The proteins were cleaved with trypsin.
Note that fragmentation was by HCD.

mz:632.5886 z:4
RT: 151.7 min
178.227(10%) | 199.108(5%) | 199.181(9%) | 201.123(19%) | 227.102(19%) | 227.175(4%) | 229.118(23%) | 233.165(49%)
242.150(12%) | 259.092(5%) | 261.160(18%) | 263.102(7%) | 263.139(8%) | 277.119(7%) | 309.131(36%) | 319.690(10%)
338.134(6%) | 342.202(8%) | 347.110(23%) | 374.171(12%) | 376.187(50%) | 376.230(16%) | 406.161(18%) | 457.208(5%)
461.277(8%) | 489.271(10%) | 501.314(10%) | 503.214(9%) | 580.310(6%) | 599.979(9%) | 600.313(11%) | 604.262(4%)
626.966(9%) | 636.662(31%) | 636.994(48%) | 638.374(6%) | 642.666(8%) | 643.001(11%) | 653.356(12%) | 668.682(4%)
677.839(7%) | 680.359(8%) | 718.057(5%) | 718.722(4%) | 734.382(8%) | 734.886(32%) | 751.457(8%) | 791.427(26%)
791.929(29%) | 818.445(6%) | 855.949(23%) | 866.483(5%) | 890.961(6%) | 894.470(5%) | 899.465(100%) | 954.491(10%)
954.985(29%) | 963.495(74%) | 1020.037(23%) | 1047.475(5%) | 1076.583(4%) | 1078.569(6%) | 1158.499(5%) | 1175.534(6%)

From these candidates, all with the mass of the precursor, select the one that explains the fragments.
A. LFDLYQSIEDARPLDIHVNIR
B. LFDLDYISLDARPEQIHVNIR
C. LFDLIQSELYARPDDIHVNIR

Candidate C. Per candidate, the matched b and y ions number 13 for A, 12 for B and 22 for C.

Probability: 99%
Matched peaks:
internal LI-CO 199.181
internal DL-CO 201.123
internal LI 227.175
internal DL 229.118
a2 233.165
internal IQ 242.150
b2 261.160
internal FD 263.102
y5++ 319.690
internal DLI 342.202
b3 376.187
y6++ 376.230
a4 461.277
b4 489.271
y4 501.314
y15+++ 599.979
y15+++ iso1 600.313
y5 638.374
y16+++ 642.666
y16+++ iso1 643.001
y11++ 653.356
y17+++ 680.359
y18+++ 718.057
y12++ 734.886
y6 751.457
y13++ 791.427
y13++ iso1 791.929
y14++ 855.949
y7 866.483
y15-NH3++ 890.961
y15++ 899.465
y16-H2O++ 954.491
y16-NH3++ 954.985
y16++ 963.495
y17++ 1020.037
y18++ 1076.583
y9 1078.569